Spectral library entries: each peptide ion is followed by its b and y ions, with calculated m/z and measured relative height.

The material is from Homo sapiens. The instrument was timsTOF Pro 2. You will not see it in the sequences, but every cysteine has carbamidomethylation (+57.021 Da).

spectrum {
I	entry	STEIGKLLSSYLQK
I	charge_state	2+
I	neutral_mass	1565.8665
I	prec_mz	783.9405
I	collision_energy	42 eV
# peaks
- 318.13(999) [b3+]
- 616.33(876) [b6+]
- 729.41(818) [b7+]
- 725.38(630) [y6+]
- 551.32(521) [y4+]
- 951.55(507) [y8+]
- 388.26(492) [y3+]
- 838.47(442) [y7+]
- 1016.56(420) [b10+]
- 1378.79(420) [y12+]
- 1292.71(405) [b12+]
- 1179.63(391) [b11+]
- 638.35(384) [y5+]
- 1249.75(333) [y11+]
- 1136.67(326) [y10+]
- 1420.77(290) [b13+]
- 488.24(275) [b5+]
- 842.50(80) [b8+]
}

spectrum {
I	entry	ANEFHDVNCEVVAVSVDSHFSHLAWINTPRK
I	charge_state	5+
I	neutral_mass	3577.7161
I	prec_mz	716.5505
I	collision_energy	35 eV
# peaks
- 364.72(999) [y6++]
- 608.74(949) [b10++]
- 735.40(663) [y12++]
- 615.36(614) [y5+]
- 1083.07(592) [y19++]
- 464.20(585) [b8++]
- 904.96(578) [y15++]
- 998.01(578) [y17++]
- 803.93(571) [y13++]
- 847.45(549) [y14++]
- 743.33(535) [b13++]
- 544.22(485) [b9++]
- 985.56(457) [y8+]
- 1469.80(457) [y12+]
- 728.44(435) [y6+]
- 954.50(428) [y16++]
- 707.81(421) [b12++]
- 1087.43(421) [b9+]
- 1132.60(400) [y20++]
- 927.40(342) [b8+]
- 1315.54(314) [b11+]
- 501.31(307) [y4+]
- 813.35(300) [b7+]
- 714.28(293) [b6+]
- 914.52(285) [y7+]
- 1047.55(271) [y18++]
- 1216.47(150) [b10+]
}

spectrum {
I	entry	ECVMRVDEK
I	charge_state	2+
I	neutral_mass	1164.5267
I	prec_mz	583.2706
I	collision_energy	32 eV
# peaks
- 890.39(999) [b7+]
- 1019.43(622) [b8+]
- 290.08(607) [b2+]
- 391.18(584) [y3+]
- 775.36(561) [b6+]
- 876.46(538) [y7+]
- 276.16(492) [y2+]
- 646.35(400) [y5+]
- 777.39(315) [y6+]
- 1036.49(223) [y8+]
}

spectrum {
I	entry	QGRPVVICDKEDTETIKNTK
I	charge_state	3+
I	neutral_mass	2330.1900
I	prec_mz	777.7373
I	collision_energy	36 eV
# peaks
- 711.36(999) [y12++]
- 749.87(852) [b13++]
- 641.83(761) [b11++]
- 653.85(755) [y11++]
- 699.35(538) [b12++]
- 921.46(517) [b16++]
- 637.38(496) [b6+]
- 1049.55(496) [y9+]
- 1042.53(489) [b18++]
- 750.46(468) [b7+]
- 362.20(454) [y3+]
- 704.43(412) [y6+]
- 1282.66(356) [b11+]
- 490.30(335) [y4+]
- 1025.52(321) [b9+]
- 1153.61(307) [b10+]
- 1178.59(293) [y10+]
- 934.52(272) [y8+]
}

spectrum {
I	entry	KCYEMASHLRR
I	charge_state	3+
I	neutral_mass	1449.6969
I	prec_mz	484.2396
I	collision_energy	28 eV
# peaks
- 661.81(999) [y10++]
- 581.79(627) [y9++]
- 500.26(180) [y8++]
- 444.30(153) [y3+]
- 291.19(138) [y4++]
- 504.21(110) [b8++]
- 870.47(104) [y7+]
- 435.74(101) [y7++]
- 560.75(98) [b9++]
- 668.40(92) [y5+]
- 783.32(92) [b6+]
- 712.28(71) [b5+]
- 739.43(69) [y6+]
- 289.13(64) [b2+]
- 334.70(58) [y5++]
- 370.22(52) [y6++]
- 1120.49(52) [b9+]
- 1162.58(51) [y9+]
- 870.35(43) [b7+]
- 999.52(42) [y8+]
- 638.80(31) [b10++]
- 452.20(19) [b3+]
}

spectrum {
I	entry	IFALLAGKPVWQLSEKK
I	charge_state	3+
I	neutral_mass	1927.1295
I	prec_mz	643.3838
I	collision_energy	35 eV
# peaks
- 332.20(999) [b3+]
- 650.37(505) [y11++]
- 685.89(494) [y12++]
- 834.50(453) [y15++]
- 908.03(426) [y16++]
- 557.82(395) [y9++]
- 1114.63(367) [y9+]
- 491.28(323) [y4+]
- 742.44(299) [y13++]
- 918.50(295) [y7+]
- 732.43(278) [y6+]
- 798.98(275) [y14++]
- 261.16(271) [b2+]
- 275.21(261) [y2+]
- 445.28(237) [b4+]
- 604.37(209) [y5+]
- 558.36(179) [b5+]
- 1017.57(168) [y8+]
- 1370.78(165) [y12+]
- 456.29(141) [b9++]
- 1299.74(31) [y11+]
}

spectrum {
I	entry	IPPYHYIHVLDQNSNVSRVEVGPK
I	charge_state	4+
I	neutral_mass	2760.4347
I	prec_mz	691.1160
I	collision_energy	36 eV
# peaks
- 884.47(999) [b7+]
- 821.43(749) [y15++]
- 244.17(653) [y2+]
- 870.97(643) [y16++]
- 1077.57(619) [y19++]
- 542.81(461) [y10++]
- 996.04(437) [y18++]
- 511.27(432) [b8++]
- 529.30(394) [y5+]
- 707.38(394) [y13++]
- 764.89(365) [y14++]
- 771.38(360) [b6+]
- 586.33(346) [y11++]
- 301.19(327) [y3+]
- 939.50(312) [y17++]
- 1171.64(279) [y11+]
- 400.26(216) [y4+]
- 628.37(211) [y6+]
- 1021.53(207) [b8+]
- 1146.10(207) [y20++]
- 871.50(154) [y8+]
- 643.35(43) [y12++]
}

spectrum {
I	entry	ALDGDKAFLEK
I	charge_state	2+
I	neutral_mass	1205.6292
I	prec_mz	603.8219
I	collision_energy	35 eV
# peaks
- 536.31(999) [y4+]
- 671.34(656) [b7+]
- 1060.53(648) [b10+]
- 607.34(578) [y5+]
- 850.47(484) [y7+]
- 357.18(453) [b4+]
- 1022.52(429) [y9+]
- 818.40(414) [b8+]
- 735.44(359) [y6+]
- 931.49(203) [b9+]
- 907.49(172) [y8+]
}

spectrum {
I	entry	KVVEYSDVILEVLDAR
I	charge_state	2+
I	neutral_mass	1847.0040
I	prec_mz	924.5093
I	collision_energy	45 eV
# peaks
- 920.47(999) [b8+]
- 702.38(816) [y6+]
- 456.28(764) [b4+]
- 821.40(764) [b7+]
- 619.34(734) [b5+]
- 815.46(662) [y7+]
- 573.34(632) [y5+]
- 1229.67(601) [y11+]
- 361.18(591) [y3+]
- 1142.64(591) [y10+]
- 1146.64(428) [b10+]
- 1392.74(398) [y12+]
- 1275.68(387) [b11+]
- 928.55(367) [y8+]
- 474.27(357) [y4+]
- 1027.61(357) [y9+]
- 1033.56(296) [b9+]
- 1620.85(122) [y14+]
}

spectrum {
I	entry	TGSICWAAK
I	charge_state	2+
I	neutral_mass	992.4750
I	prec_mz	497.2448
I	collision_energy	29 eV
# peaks
- 635.30(999) [y5+]
- 835.41(955) [y7+]
- 892.43(723) [y8+]
- 748.38(394) [y6+]
- 475.27(343) [y4+]
- 246.11(330) [b3+]
- 289.19(306) [y3+]
- 218.15(246) [y2+]
- 847.38(74) [b8+]
- 705.30(67) [b6+]
}

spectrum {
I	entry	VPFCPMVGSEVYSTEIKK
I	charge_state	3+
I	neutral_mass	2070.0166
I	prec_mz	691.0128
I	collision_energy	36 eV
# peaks
- 868.48(999) [y7+]
- 705.41(785) [y6+]
- 504.23(746) [b4+]
- 618.38(719) [y5+]
- 735.88(631) [y13++]
- 434.74(577) [y7++]
- 484.28(571) [y8++]
- 888.41(560) [b8+]
- 620.82(555) [y11++]
- 1104.49(549) [b10+]
- 548.80(494) [y9++]
- 388.29(483) [y3+]
- 864.42(439) [y15++]
- 831.39(428) [b7+]
- 967.55(395) [y8+]
- 975.44(395) [b9+]
- 601.28(384) [b5+]
- 275.21(362) [y2+]
- 1240.64(362) [y11+]
- 1096.59(346) [y9+]
- 937.95(329) [y16++]
- 784.41(318) [y14++]
- 344.20(302) [b3+]
- 1203.55(302) [b11+]
- 517.33(291) [y4+]
- 1339.71(291) [y12+]
- 1366.62(247) [b12+]
- 732.32(203) [b6+]
- 592.31(198) [y10++]
- 1183.62(148) [y10+]
- 1567.80(99) [y14+]
}

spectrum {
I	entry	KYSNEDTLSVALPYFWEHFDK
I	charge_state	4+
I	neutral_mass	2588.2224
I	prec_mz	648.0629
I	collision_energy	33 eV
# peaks
- 634.79(999) [y9++]
- 726.85(904) [y11++]
- 586.26(870) [y8++]
- 1022.49(619) [b17++]
- 419.68(530) [b7++]
- 691.33(503) [y10++]
- 476.22(476) [b8++]
- 838.36(469) [b7+]
- 1008.46(469) [y7+]
- 379.20(462) [b3+]
- 1171.52(449) [y8+]
- 1268.57(442) [y9+]
- 1038.47(421) [b9+]
- 493.24(415) [b4+]
- 622.28(374) [b5+]
- 546.27(353) [y4+]
- 776.39(326) [y12++]
- 951.44(326) [b8+]
- 675.31(313) [y5+]
- 409.21(292) [y3+]
- 737.31(251) [b6+]
- 569.27(211) [b10++]
- 861.39(204) [y6+]
}